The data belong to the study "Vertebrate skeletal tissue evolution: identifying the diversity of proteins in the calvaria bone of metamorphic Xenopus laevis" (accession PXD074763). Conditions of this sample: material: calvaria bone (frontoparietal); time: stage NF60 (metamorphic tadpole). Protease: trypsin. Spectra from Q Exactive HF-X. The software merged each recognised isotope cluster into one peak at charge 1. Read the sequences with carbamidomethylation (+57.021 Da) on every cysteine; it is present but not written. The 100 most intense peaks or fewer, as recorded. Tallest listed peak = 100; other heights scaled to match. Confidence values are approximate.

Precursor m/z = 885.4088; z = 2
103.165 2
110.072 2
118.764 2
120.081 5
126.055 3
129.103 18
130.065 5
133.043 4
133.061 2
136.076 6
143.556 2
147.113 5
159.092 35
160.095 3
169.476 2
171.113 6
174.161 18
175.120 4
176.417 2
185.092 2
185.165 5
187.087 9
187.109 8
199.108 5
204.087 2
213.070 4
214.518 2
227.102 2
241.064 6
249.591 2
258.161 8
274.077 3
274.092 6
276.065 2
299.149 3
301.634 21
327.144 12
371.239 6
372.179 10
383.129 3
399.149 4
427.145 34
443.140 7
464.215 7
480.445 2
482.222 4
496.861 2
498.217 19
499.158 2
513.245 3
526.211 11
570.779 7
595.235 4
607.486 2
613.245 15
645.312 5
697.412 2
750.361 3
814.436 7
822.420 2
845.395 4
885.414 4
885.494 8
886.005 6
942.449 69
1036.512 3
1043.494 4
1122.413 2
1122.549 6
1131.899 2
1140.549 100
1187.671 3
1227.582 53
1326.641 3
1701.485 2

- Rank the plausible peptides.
  CPWVSPTPAENCPVR [very high, 99%]

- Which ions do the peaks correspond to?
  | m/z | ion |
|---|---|
| 133.043 | a1 |
| 159.092 | Imm-W |
| 160.095 | Imm-W isotope |
| 171.113 | PT-CO internal |
| 175.120 | y1 |
| 185.092 | SP internal |
| 187.109 | VS internal |
| 199.108 | PT internal |
| 371.239 | y3 |
| 513.245 | y9-H2O^2+ |
| 570.779 | y10^2+ |
| 645.312 | y5 |
| 845.395 | y7 |
| 885.414 | parent^2+ |
| 942.449 | y8 |
| 1043.494 | y9 |
| 1122.549 | y10-H2O |
| 1140.549 | y10 |
| 1227.582 | y11 |
| 1326.641 | y12 |